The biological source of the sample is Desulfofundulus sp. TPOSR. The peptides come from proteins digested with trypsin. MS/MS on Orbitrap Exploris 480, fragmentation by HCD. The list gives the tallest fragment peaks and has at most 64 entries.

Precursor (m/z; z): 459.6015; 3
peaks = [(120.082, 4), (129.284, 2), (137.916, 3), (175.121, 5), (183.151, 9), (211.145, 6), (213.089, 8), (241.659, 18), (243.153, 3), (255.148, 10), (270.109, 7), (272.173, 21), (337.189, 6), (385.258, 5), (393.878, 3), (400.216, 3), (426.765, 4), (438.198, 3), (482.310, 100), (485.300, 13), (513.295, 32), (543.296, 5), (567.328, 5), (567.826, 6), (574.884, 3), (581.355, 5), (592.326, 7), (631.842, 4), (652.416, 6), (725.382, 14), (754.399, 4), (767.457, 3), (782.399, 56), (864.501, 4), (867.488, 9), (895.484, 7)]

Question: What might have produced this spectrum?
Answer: RGWLPDGLPLPR
Reliability: confident, 99%

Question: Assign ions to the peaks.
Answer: 482.31 y4 | 782.40 b7 | 513.30 b4 | 272.17 y2 | 241.66 y4++ | 725.38 b6 | 485.30 a4 | 255.15 y2-NH3 | 867.49 a8 | 183.15 internal LP-CO | 213.09 internal PD | 270.11 internal PDG | 895.48 b8 | 652.42 y6 | 211.15 internal LP | 175.12 y1 | 385.26 y3 | 754.40 a7 | 864.50 y8 | 400.22 b3 | 767.46 y7

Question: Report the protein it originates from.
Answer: ABC transporter ATP-binding protein (SAMN02745219_01112, A0A1M6E5T2, Desulfofundulus thermosubterraneus), residues 255 to 266.

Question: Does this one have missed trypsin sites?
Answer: n = 1; after R1.

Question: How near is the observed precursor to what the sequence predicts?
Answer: Since the calculated m/z is 459.5981, the error works out to +7.4 ppm.

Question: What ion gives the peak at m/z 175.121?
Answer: m/z 175.121 is y1: the last residue (R), charge 1+.